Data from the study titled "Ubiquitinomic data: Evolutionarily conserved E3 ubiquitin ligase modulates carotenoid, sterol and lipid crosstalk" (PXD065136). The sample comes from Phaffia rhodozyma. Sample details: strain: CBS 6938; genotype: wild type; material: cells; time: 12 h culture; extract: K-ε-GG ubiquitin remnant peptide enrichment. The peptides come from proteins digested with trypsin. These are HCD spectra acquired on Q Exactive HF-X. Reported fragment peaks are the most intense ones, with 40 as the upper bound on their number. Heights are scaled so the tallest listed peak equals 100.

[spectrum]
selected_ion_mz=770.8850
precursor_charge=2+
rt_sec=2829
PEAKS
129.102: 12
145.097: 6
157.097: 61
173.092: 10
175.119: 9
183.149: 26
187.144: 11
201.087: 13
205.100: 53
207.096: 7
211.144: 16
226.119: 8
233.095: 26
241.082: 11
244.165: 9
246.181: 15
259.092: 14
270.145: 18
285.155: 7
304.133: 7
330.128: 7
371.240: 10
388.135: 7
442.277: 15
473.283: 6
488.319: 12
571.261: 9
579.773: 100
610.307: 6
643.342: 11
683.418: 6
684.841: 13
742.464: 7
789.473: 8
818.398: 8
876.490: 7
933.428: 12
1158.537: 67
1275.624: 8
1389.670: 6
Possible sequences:
* TAPLPQDSEELGQR, 99%
Elemental formula: C64H105N19O25 | Monoisotopic mass: 1539.7529 Da | Error: +1.7 ppm | Matched intensity: 39% | Cleavages seen: 7 of 13 | Taxon: Phaffia rhodozyma | Observed mass: 1539.755 Da | Residues the ladder does not order: T1-A2, P5-Q6, S8-E10, L11-Q13
Explained peaks: 145.10 a2, 173.09 b2, 175.12 y1, 270.15 b3, 473.28 y4, 571.26 y10-NH3 2+, 579.77 y10 2+, 684.84 y12 2+, 818.40 y7, 933.43 y8, 1158.54 y10